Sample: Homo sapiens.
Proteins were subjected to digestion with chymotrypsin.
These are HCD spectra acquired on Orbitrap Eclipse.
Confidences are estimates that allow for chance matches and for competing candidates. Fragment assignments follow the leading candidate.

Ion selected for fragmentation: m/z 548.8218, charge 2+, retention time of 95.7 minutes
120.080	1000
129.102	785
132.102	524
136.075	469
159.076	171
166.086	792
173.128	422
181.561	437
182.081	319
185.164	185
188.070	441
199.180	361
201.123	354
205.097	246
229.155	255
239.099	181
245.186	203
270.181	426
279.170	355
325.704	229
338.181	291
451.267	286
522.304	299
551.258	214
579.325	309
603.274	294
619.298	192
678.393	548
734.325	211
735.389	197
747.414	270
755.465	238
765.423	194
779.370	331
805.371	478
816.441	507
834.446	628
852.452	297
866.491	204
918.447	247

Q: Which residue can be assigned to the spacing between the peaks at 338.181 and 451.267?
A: gap=113.086; residue=leucine or isoleucine (L/I); residue mass=113.084

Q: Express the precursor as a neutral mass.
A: Computed: 1095.629 Da. Method: (m/z − 1.00728) × 2.

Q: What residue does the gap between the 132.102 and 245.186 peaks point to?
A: The gap comes to 113.084. The residue that fits is leucine or isoleucine (L/I), residue mass 113.084.

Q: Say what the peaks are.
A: y1 +L 132.102, y2 +I 245.186, b2 +SL 201.123, b3 +H 338.181, b4 +L 451.267, b5 +A 522.304, b6 +G 579.325, b7 +V 678.393, b8 +S 765.423, b9 +S 852.452, b8-H2O 747.414, b9-H2O 834.446, a2 173.128

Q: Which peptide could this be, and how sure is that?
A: SLHLAGVSSIL
Conf.: very strong, 99%
Not ruled out: none in contention